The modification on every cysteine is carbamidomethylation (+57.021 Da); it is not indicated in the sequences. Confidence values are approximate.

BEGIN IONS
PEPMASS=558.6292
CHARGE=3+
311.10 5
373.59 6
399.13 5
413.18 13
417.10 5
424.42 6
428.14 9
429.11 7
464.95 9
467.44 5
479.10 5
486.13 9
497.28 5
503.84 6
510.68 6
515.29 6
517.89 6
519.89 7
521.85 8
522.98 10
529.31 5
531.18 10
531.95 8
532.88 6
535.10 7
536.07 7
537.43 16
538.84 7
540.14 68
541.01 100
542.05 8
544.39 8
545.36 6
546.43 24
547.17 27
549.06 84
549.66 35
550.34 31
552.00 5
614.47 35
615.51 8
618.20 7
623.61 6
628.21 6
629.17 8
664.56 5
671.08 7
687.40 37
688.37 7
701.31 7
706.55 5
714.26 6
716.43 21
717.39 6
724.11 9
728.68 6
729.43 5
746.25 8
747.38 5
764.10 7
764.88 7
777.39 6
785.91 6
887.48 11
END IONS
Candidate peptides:
- LSQVSAQLTQAEEAAK - 0.99
Modifications: none
Elemental formula: C70H120N20O27
Calculated mass: 1672.8632 Da
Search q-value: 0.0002
Source protein: Uncharacterized protein (CHLRE_06g278255v5, A0A2K3DPC8)
Position in protein: 780-795
Organism: Chlamydomonas reinhardtii
Neutral mass: 1672.866 Da
Residues the ladder does not order: L1-V4, A6-Q7, L8-T9, E12-K16
Peak annotations: 428.14 [b4] | 464.95 [b9 2+] | 497.28 [b5-H2O] | 515.29 [b5] | 547.17 [y5] | 618.20 [y6] | 714.26 [b7] | 746.25 [y7]

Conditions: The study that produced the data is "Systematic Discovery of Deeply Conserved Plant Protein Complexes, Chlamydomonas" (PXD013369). The sample under study is from Chlamydomonas reinhardtii. Conditions of this sample: run type: fraction series; strain: UTEX 2337 (cell wall-less); material: whole cells; extract: nuclear extract (CelLytic PN kit); method: size exclusion fractionation (BioSep-SEC-s4000), Orbitrap Fusion; fraction: 14. The enzyme used for digestion was trypsin. MS2 resolution: low (0.5 m/z tolerance).